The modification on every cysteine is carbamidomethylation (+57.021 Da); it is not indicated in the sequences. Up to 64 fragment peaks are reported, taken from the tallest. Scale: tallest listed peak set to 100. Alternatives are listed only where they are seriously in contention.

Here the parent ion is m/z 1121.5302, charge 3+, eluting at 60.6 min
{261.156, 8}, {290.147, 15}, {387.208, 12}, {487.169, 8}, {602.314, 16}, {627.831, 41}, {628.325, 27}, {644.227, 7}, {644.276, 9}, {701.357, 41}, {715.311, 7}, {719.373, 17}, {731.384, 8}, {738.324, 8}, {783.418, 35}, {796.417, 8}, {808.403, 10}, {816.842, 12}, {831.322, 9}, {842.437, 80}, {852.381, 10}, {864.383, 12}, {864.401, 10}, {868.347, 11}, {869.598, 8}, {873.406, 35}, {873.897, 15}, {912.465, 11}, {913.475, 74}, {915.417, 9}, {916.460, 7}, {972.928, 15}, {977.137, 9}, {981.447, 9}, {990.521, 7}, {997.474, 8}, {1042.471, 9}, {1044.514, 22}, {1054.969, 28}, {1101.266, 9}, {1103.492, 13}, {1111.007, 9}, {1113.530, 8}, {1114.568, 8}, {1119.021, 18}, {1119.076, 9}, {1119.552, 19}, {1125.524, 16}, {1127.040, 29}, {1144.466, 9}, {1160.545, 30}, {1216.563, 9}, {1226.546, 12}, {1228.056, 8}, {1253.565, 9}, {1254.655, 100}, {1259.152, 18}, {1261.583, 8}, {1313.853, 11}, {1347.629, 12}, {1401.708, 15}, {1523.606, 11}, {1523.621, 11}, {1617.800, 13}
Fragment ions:
y11	1254.655
y7	842.437
y8	913.475
y12^2	701.357
y11^2	627.831
b6	783.418
y20-17^2	1160.545
y9	1044.514
y19^2	1125.524
y2	290.147
y12	1401.708
y14	1617.800
b3	387.208
b7	912.465
b9	1113.530
y16^2	916.460
Top hit: LLCPWIENSCEETLSEFPLMAPQDLVDR
Confidence in the match: good, 90%
Elemental formula: C147H228N36O48S3; Monoisotopic mass: 3361.5669 Da; Precursor error: +0.6 ppm; Share of listed intensity explained: 47%; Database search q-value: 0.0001; Precursor neutral mass: 3361.569 Da

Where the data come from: Source organism: Arabidopsis thaliana. The sample: extract: IgG bead affinity purification, in-gel tryptic digest. Digestion: trypsin. Instrument for these spectra: maXis.